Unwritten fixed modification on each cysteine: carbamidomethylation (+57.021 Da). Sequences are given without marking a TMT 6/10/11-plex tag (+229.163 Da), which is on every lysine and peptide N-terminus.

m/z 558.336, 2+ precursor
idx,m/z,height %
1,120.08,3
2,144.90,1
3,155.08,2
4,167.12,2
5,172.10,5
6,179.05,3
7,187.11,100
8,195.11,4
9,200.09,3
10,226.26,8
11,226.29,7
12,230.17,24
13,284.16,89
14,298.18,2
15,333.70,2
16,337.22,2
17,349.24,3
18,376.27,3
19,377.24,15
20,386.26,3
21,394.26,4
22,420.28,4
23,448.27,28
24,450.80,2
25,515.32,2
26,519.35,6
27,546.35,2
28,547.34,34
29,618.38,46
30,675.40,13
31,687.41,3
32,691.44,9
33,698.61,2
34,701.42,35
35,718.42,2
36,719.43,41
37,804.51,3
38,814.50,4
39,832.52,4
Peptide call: FAVATLPPA
Assignment confidence: 0.99
Modifications: only the fixed ones | Formula: C51[13C]4H87N10[15N]O13 | Backbone bonds with an ion: 7 of 8 | Taxon: Homo sapiens | Observed mass: 1114.657 Da | Residues whose order the peaks leave open: P8-A9
Explained peaks: F immonium = 120.08; int. PP-CO = 167.12; y2 = 187.11; int. PP = 195.11; whole tag = 230.17; y3 = 284.16; a1 = 349.24; b1 = 377.24; a2 = 420.28; b2 = 448.27; a3 = 519.35; b3 = 547.34; b4 = 618.38; b5-H2O = 701.42; b5 = 719.43; b6-H2O = 814.50; b6 = 832.52

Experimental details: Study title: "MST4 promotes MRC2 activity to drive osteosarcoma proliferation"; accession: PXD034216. The specimen is from Homo sapiens. Sample conditions: strain: SaOS-2; material: osteosarcoma cells; tmt mix: MST4 overexpression and empty vector control, three replicates each. The digesting enzyme was trypsin. Spectra were acquired by HCD fragmentation; the instrument was Orbitrap Fusion.